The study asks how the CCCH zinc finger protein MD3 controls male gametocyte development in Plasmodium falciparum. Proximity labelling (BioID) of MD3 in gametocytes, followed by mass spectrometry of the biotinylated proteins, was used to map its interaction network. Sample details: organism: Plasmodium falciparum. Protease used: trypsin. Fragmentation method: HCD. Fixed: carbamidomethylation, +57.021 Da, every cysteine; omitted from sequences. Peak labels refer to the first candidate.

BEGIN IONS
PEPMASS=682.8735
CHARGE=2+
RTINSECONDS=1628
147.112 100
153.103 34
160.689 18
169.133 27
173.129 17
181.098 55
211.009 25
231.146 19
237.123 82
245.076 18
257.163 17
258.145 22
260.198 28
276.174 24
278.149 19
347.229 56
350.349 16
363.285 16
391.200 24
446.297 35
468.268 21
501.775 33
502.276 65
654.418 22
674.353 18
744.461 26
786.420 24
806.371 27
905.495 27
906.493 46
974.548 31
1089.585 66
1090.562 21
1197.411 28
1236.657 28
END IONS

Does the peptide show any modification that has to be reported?
No modifications to list.

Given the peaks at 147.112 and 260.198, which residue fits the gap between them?
Gap 113.086: leucine or isoleucine (L/I), residue mass 113.084.

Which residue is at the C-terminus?
Lysine [K].

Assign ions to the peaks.
147.112,y1 +K
260.198,y2 +L
347.229,y3 +S
446.297,y4 +V
744.461,y7 +GQI
974.548,y9 +TE
1089.585,y10 +D
1236.657,y11 +F
276.174,b2 +KF
391.200,b3 +D
806.371,b7
674.353,p-NH3²⁺

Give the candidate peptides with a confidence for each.
KFDTEGQIVSLK
Posterior probability: 0.99